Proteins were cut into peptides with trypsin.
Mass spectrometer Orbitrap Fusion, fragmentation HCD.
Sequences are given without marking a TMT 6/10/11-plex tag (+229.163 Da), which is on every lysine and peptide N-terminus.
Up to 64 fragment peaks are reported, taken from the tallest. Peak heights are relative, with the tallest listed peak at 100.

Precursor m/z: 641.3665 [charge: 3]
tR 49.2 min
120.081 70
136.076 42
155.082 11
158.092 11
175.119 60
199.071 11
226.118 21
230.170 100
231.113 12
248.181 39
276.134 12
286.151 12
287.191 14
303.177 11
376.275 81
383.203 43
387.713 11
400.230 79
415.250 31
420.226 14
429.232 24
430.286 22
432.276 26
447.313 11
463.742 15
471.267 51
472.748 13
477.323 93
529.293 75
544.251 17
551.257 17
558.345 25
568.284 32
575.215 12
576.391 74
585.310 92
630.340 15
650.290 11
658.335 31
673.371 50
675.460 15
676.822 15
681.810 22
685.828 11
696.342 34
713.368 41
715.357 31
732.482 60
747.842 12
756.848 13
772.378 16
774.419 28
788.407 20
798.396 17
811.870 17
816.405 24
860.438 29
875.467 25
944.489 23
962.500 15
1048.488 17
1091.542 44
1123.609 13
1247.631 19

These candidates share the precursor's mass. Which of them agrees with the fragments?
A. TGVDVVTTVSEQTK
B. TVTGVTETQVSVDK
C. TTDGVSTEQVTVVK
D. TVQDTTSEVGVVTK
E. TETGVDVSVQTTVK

Selected: D, TVQDTTSEVGVVTK. Matching the b and y ions to the spectrum gives 2 for A, 2 for B, 3 for C, 13 for D and 2 for E.

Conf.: firm, 99%
Marked peaks: y1 376.275, y2 477.323, y3 576.391, y4 675.460, y5 732.482, b2 430.286, b3 558.345, b4 673.371, b5 774.419, b6 875.467, b7 962.500, b8 1091.542, b10 1247.631, b7-18 944.489, cleaved tag 230.170